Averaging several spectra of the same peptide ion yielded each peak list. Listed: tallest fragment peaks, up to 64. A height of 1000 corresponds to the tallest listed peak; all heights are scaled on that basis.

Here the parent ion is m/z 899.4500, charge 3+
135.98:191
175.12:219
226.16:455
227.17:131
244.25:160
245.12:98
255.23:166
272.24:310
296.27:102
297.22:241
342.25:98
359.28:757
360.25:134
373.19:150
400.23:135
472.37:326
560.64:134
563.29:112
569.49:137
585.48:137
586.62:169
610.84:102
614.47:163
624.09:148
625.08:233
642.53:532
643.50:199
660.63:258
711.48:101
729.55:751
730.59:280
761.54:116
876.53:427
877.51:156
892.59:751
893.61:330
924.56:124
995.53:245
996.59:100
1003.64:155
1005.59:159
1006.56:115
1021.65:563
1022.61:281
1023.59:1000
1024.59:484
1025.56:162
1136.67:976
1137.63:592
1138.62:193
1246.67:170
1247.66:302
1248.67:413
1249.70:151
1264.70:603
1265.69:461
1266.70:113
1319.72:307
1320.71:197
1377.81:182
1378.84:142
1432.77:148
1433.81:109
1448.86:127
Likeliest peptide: VTIYHFDFPQALQDEYSGLISPR
Probability: 99%
Modifications: none | Elemental formula: C125H182N30O37 | Calculated monoisotopic mass: 2695.3282 Da | Intensity explained: 79% | Order not shown by the fragments: V1-H5, P9-Q10
Peak labels: 175.12 y1, 272.24 y2, 359.28 y3, 472.37 y4, 585.48 y5, 642.53 y6, 729.55 y7, 892.59 y8, 1021.65 y9, 1136.67 y10, 1264.70 y11, 1377.81 y12, 1448.86 y13, 614.47 b5, 761.54 b6, 876.53 b7, 1023.59 b8, 625.08 b10++, 1319.72 b11, 660.63 b11++, 1432.77 b12, 255.23 y2-NH3, 342.25 y3-NH3, 711.48 y7-H2O, 1003.64 y9-H2O, 1246.67 y11-H2O, 624.09 y11-H2O++, 296.27 b3-H2O, 1005.59 b8-H2O, 1248.67 b10 or y21++, 360.25 y3 isotope, 643.50 y6 isotope, 730.59 y7 isotope, 877.51 b7 isotope, 893.61 y8 isotope, 1006.56 b8-H2O isotope, 1022.61 y9 isotope, 1024.59 b8 isotope, 1137.63 y10 isotope, 1265.69 y11 isotope, 1320.71 b11 isotope, 1378.84 y12 isotope, 1433.81 b12 isotope

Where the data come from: In terms of species, the sample is from Zea mays. Fragmented by HCD. Fragments were measured at unit resolution, so match them within 0.5 m/z.